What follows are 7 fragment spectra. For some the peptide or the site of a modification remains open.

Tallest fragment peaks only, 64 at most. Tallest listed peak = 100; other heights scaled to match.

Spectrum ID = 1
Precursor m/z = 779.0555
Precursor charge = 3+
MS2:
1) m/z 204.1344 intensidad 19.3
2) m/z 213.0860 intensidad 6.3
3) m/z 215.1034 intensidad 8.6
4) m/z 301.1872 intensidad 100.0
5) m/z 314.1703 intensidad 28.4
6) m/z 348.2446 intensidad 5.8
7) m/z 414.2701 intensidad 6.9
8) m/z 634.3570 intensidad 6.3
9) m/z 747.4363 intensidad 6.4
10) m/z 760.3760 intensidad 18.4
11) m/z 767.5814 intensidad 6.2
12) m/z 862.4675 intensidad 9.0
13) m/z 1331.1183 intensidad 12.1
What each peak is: 204.1344: y2 | 301.1872: y3 | 414.2701: y4 | 634.3570: y6 | 747.4363: y7 | 862.4675: y8 | 215.1034: b2 | 314.1703: b3 | 213.0860: int(PD)
Proposed sequence: VDVFPDSLDEGANIDIGYIPGK with an M+1 precursor (high, 90%)

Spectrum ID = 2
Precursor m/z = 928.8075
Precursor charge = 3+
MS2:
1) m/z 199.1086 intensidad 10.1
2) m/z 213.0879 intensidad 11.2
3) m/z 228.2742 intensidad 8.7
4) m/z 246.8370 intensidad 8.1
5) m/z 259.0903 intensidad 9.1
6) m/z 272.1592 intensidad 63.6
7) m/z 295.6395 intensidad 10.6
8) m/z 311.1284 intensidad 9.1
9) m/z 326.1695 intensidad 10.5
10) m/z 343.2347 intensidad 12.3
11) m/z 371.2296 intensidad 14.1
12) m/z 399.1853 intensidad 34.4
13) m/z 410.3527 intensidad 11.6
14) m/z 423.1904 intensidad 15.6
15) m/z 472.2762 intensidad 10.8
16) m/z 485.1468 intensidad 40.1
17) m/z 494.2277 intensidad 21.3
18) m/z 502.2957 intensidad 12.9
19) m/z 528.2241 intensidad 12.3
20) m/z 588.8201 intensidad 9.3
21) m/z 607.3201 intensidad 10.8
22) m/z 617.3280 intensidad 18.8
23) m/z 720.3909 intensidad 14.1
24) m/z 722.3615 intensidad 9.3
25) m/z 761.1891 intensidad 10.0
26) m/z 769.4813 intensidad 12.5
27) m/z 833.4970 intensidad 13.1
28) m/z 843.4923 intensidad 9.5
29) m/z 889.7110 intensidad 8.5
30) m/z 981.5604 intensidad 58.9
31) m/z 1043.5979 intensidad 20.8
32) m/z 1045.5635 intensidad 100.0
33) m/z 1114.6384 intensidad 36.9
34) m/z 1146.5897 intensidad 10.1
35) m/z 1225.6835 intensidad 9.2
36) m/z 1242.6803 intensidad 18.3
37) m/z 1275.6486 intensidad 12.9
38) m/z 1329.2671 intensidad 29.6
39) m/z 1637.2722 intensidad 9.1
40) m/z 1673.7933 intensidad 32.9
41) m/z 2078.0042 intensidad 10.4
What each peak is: 423.1904: y3 | 494.2277: y4 | 607.3201: y5 | 720.3909: y6 | 1045.5635: y9 | 1146.5897: y10 | 1275.6486: y11 | 272.1592: b3 | 371.2296: b4 | 472.2762: b5 | 769.4813: y7-CH4SO | 981.5604: y9-CH4SO | 617.3280: b6-H2O | 343.2347: a4 | 326.1695: int(PDI) | 399.1853: int(PTAE)
Proposed sequence: SALVTYVTAGFPTAEETPDILLAM[Oxidation]EK with an M+1 precursor (high, 90%)

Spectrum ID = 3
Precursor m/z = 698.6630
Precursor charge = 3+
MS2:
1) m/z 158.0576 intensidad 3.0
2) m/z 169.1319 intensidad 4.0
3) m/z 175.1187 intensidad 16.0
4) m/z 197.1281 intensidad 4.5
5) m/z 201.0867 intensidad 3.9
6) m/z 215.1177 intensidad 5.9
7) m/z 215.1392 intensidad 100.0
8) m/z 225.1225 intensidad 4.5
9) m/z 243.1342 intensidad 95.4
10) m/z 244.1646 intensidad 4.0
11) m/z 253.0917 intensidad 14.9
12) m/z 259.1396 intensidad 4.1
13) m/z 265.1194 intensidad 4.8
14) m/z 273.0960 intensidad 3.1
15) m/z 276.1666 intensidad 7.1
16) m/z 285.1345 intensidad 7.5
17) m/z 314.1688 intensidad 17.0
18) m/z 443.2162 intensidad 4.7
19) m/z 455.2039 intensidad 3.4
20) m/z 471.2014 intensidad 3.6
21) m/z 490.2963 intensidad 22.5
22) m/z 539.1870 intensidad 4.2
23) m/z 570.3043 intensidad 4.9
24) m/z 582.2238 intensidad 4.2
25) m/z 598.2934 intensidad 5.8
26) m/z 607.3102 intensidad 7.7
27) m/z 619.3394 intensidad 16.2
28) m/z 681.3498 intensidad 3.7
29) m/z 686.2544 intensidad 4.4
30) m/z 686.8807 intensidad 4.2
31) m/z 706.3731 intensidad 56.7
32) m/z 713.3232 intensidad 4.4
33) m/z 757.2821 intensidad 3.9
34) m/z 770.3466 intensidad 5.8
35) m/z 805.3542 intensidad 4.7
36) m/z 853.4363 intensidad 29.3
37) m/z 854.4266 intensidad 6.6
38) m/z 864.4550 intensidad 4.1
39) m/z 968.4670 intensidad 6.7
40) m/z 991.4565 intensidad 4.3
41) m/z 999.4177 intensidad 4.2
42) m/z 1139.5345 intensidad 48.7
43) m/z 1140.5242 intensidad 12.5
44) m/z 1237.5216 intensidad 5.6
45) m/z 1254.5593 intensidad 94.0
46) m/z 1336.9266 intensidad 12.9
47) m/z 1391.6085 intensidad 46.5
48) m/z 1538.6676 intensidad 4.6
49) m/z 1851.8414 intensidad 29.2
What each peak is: 175.1187: y1 | 276.1666: y2 | 490.2963: y4 | 619.3394: y5 | 706.3731: y6 | 853.4363: y7 | 968.4670: y8 | 1139.5345: y10 | 1254.5593: y11 | 1391.6085: y12 | 1538.6676: y13 | 805.3542: y14^2 | 1851.8414: y16 | 243.1342: b2 | 259.1396: y2-NH3 | 1237.5216: y11-NH3 | 225.1225: b2-H2O | 215.1392: a2 | 201.0867: int(EA) | 253.0917: int(HN[Deamidated]) | 285.1345: int(FH) | 314.1688: int(IEA) | 443.2162: int(EIEA) | 471.2014: int(AFHN[Deamidated])
Proposed sequence: IEIEAFHN[Deamidated]GNDFSETLTR (high, 85%) / IEIEAFHNGN[Deamidated]DFSETLTR (very low, 10%)

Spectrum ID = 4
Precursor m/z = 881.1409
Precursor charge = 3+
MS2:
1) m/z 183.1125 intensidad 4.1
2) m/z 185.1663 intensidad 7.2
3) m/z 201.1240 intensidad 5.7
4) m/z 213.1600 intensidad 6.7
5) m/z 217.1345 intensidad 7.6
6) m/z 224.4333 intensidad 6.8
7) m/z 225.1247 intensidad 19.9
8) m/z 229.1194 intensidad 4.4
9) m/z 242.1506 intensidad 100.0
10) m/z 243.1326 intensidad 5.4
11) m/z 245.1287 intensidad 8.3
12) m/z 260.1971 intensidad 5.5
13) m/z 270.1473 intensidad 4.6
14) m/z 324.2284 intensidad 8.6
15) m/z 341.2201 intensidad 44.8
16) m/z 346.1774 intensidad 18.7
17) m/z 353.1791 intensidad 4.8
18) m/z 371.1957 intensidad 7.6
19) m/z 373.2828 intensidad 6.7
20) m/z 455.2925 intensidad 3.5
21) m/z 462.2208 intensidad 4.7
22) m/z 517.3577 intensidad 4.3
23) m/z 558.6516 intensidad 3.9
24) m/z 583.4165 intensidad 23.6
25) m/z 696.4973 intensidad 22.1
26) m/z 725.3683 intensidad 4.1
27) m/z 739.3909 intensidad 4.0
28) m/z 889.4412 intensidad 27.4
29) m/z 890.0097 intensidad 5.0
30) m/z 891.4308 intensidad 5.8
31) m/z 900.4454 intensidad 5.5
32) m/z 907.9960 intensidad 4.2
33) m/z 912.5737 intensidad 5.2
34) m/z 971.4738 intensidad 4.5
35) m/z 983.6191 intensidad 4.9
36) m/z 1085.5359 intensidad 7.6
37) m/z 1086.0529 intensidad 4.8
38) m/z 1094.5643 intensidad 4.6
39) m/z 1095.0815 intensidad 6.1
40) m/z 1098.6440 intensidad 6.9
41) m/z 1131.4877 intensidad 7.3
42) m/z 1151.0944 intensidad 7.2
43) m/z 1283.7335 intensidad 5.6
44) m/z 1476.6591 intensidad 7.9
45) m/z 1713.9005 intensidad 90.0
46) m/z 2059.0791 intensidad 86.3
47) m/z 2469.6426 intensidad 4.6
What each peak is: 260.1971: y2 | 373.2828: y3 | 583.4165: y5 | 696.4973: y6 | 912.5737: y8 | 983.6191: y9 | 1098.6440: y10 | 1283.7335: y12 | 1713.9005: y15 | 907.9960: y16^2 | 2059.0791: y18 | 1094.5643: y19^2 | 1151.0944: y20^2 | 242.1506: b2 | 341.2201: b3 | 1085.5359: y19-H2O^2 | 1086.0529: y19-NH3^2 | 225.1247: b2-NH3 | 185.1663: int(VL-CO) | 201.1240: int(DL-CO) | 213.1600: int(VL) | 217.1345: int(PF-CO) | 229.1194: int(DL) | 243.1326: int(LE) | 245.1287: int(PF) | 324.2284: int(LPI) | 346.1774: int(PFT)
Proposed sequence: LQVLEPFTPW[Dioxidation]DGKDATDLPILIK (high, 85%)

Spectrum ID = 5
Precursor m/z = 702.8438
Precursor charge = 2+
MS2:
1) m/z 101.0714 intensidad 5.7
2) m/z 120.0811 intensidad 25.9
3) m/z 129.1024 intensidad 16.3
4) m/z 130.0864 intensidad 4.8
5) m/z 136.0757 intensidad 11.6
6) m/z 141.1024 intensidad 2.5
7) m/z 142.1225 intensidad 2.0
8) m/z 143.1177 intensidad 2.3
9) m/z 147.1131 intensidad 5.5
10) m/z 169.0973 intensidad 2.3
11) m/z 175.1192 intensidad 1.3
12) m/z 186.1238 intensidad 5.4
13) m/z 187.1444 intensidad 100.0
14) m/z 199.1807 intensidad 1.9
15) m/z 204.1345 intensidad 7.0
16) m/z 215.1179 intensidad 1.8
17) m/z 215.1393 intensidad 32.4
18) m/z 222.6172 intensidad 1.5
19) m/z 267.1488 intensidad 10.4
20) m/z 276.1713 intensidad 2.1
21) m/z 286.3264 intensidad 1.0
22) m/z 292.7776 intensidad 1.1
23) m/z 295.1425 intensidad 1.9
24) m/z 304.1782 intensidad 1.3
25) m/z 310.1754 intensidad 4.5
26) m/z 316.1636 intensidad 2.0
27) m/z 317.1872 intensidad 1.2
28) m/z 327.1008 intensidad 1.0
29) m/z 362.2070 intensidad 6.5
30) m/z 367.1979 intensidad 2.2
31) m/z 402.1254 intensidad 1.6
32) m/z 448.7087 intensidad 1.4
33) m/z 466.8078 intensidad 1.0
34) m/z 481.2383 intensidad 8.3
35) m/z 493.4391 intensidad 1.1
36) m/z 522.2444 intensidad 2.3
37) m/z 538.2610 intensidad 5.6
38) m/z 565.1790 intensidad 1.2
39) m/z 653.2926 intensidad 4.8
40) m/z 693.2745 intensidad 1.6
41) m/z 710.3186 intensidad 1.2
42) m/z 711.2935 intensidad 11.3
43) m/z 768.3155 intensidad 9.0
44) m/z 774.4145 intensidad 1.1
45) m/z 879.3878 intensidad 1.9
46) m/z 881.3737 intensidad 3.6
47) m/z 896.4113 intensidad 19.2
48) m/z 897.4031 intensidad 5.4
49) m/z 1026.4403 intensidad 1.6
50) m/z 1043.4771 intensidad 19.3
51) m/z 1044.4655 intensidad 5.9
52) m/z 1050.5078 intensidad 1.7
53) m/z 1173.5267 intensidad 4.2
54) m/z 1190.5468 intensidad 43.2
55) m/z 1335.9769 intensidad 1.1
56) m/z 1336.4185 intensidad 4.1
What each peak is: 147.1131: y1 | 310.1754: y2 | 481.2383: y4 | 653.2926: y5 | 768.3155: y6 | 896.4113: y7 | 448.7087: y7^2 | 1043.4771: y8 | 522.2444: y8^2 | 1190.5468: y9 | 215.1393: b2 | 362.2070: b3 | 129.1024: y1-H2O | 130.0864: y1-NH3 | 879.3878: y7-NH3 | 1173.5267: y9-NH3 | 187.1444: a2 | 267.1488: int(FF-CO) | 276.1713: int(FK) | 295.1425: int(FF) | 120.0811: immonium F | 136.0757: immonium Y
Proposed sequence: TIFFKDD[Carbamidomethyl]GNYK (low, 45%) / TIFFK[Carbamidomethyl]DDGNYK (very low, 5%)

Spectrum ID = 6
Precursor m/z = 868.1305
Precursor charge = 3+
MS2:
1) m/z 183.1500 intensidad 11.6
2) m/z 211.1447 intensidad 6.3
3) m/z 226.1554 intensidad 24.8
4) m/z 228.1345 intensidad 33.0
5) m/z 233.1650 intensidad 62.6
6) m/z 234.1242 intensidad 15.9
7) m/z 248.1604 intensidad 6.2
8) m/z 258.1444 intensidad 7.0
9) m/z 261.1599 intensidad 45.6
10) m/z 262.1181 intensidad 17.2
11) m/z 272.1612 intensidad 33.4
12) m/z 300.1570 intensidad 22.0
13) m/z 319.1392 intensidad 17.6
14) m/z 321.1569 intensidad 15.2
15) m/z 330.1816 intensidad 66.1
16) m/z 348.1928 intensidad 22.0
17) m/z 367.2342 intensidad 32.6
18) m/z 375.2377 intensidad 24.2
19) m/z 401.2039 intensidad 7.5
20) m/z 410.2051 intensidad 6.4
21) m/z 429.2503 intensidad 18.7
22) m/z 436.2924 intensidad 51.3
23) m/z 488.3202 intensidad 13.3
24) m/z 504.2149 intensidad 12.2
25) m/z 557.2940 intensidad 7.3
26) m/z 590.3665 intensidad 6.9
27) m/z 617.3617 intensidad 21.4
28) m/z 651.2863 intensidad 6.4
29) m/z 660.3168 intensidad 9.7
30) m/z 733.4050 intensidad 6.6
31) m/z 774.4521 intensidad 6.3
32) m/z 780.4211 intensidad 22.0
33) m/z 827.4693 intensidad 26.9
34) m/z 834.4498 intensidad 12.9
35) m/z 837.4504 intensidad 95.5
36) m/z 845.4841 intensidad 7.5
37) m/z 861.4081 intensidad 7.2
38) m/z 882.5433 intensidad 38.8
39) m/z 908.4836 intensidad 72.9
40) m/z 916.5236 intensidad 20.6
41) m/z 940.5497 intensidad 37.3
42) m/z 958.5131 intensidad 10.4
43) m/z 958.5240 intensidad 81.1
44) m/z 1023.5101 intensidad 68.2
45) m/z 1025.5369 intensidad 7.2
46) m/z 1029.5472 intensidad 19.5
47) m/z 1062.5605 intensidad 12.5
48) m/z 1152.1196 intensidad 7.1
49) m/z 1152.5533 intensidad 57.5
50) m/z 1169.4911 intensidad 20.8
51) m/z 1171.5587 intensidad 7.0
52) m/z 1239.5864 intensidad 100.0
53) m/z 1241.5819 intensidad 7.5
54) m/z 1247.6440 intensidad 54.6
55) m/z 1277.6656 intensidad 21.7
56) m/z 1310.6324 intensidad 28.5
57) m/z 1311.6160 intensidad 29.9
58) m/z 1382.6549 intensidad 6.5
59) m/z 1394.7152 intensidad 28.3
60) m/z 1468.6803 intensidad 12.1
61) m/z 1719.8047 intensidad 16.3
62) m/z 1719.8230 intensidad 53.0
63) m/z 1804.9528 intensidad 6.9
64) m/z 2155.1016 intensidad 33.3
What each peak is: 375.2377: y3 | 488.3202: y4 | 617.3617: y5 | 780.4211: y6 | 837.4504: y7 | 908.4836: y8 | 1023.5101: y9 | 1152.5533: y10 | 1239.5864: y11 | 1310.6324: y12 | 1468.6803: y14 | 1719.8230: y17 | 2155.1016: y21 | 261.1599: b2 | 348.1928: b3 | 882.5433: b8 | 330.1816: b3-H2O | 429.2503: b4-H2O | 233.1650: a2 | 183.1500: int(PI-CO) | 211.1447: int(PI) | 226.1554: int(PK) | 410.2051: int(PGPSA) | 436.2924: int(PKPI) | 590.3665: int(PKPIPG)
Proposed sequence: LFSVPKPIPGPSAASEDAGYEISLR with an M+1 precursor (high, 90%)

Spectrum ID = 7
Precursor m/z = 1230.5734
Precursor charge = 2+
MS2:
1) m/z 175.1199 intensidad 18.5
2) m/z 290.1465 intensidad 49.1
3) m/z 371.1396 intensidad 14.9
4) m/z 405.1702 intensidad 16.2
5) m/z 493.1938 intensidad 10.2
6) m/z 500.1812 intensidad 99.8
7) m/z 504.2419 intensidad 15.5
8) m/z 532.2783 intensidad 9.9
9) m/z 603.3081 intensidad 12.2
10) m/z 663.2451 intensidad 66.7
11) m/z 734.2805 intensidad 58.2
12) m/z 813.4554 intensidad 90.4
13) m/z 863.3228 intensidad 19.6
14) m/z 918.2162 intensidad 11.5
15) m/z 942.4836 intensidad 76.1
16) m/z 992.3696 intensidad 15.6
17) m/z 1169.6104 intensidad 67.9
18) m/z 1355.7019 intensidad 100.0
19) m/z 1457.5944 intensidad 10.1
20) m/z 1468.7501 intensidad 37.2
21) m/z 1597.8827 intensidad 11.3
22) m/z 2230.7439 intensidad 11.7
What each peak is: 175.1199: y1 | 290.1465: y2 | 405.1702: y3 | 504.2419: y4 | 603.3081: y5 | 813.4554: y7 | 942.4836: y8 | 1169.6104: y10 | 1355.7019: y11 | 371.1396: b3 | 500.1812: b4 | 663.2451: b5 | 734.2805: b6 | 863.3228: b7 | 992.3696: b8 | 493.1938: int(EYAE)
Proposed sequence: C[Carbamidomethyl]IN[Ammonia-loss]EYAEEIWNIEPLVVDDR (moderate, 75%)

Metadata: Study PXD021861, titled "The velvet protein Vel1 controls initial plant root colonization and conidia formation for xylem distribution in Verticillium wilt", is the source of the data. The analysed material came from Verticillium dahliae JR2. Proteins were cut into peptides with trypsin. Spectra from Q Exactive HF. Charge deconvolution was applied to those fragments whose charge was readable.